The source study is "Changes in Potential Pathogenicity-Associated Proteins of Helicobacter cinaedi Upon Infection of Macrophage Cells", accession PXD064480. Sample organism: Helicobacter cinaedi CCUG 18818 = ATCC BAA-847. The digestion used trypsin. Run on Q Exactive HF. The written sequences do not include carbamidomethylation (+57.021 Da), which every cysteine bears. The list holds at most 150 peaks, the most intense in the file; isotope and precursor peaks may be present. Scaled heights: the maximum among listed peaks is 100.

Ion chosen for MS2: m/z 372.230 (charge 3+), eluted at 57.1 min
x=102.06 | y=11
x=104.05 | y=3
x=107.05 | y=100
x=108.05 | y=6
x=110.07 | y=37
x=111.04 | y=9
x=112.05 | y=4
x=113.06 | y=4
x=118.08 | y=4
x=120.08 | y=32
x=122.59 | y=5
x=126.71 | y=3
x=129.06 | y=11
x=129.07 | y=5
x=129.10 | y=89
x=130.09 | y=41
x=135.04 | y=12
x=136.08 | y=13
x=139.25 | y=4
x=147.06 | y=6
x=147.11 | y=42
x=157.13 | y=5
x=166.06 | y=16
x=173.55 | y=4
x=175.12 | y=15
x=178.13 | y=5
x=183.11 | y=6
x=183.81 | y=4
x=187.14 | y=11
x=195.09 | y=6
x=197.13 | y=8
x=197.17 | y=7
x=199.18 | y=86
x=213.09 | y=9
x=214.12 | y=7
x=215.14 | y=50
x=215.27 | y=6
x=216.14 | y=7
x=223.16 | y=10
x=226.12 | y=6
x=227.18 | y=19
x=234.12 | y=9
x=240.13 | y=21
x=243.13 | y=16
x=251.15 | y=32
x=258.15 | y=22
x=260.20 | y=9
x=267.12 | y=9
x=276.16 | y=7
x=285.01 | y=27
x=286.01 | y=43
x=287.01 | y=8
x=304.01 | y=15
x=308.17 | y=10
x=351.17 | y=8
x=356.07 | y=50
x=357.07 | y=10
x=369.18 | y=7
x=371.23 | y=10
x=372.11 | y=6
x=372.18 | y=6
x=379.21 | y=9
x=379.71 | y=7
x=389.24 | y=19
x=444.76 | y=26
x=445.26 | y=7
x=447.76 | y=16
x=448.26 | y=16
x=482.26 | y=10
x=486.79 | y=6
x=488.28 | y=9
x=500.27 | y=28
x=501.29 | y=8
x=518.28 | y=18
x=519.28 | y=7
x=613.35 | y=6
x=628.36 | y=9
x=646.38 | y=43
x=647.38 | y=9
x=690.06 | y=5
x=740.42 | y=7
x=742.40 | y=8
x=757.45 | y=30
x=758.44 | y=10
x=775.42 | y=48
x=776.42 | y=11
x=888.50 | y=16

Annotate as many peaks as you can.
147.11: y1, 276.16: y2, 389.24: y3, 518.28: y4, 646.38: y5, 775.42: y6, 888.50: y7, 444.76: y7 2+, 227.18: b2, 129.10: y1-H2O, 130.09: y1-NH3, 258.15: y2-H2O, 371.23: y3-H2O, 500.27: y4-H2O, 628.36: y5-H2O, 379.21: y6-H2O 2+, 199.18: a2, 102.06: Imm-E, 379.71: y6-H2O 2+ M+1, 445.26: y7 2+ M+1, 519.28: y4 M+1, 647.38: y5 M+1

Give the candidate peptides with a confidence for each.
LILEKELEK
Estimated probability: 0.99
Not ruled out: none

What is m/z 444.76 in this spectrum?
The peak at m/z 444.76 belongs to y7 2+, i.e. the last 7 residues (LEKELEK), charge 2+.

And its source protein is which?
Acetyl-coenzyme A carboxylase carboxyl transferase subunit alpha (accA, A0AAI8MML1), residues 31 to 39.